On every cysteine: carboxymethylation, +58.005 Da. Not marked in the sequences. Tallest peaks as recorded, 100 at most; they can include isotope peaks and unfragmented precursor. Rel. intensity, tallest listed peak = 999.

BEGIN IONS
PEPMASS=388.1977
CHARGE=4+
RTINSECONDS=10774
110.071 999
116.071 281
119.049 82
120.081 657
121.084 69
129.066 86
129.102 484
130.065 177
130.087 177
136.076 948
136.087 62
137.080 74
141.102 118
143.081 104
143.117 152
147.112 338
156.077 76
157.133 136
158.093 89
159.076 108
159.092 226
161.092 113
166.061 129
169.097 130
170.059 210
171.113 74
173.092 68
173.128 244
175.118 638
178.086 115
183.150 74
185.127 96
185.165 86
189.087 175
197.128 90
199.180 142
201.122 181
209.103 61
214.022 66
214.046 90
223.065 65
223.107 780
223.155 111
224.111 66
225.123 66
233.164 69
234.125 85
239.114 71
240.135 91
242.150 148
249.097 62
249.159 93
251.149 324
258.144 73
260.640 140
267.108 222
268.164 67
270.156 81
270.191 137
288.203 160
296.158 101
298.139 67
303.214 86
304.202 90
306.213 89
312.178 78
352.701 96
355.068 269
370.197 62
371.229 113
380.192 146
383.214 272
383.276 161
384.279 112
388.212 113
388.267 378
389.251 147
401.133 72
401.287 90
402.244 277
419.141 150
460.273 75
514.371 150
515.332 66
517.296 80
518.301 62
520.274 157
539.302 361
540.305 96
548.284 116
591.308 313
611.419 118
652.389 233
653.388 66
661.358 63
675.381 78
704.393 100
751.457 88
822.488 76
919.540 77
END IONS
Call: STDDLNSLIAHAHR
Match confidence: 0.99
Mass error: -1.8 ppm; Backbone bonds with an ion: 8 of 13; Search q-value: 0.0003; Order not shown by the fragments: S1-T2, L5-L8
Marked peaks: 110.071 -> Imm-H, 175.118 -> y1, 591.308 -> y5, 383.214 -> y3, 189.087 -> b2, 520.274 -> y4, 419.141 -> b4, 260.640 -> y4++, 161.092 -> a2, 296.158 -> y5++, 704.393 -> y6, 352.701 -> y6++, 158.093 -> y1-NH3, 312.178 -> y2, 401.133 -> b4-H2O

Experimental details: Organisms in this study: Callithrix jacchus and Mus musculus. Sample details: health: normal; time: adult; extract: postsynaptic density fraction. Enzymatic digestion was performed using trypsin. Acquisition: HCD on Q Exactive HF-X.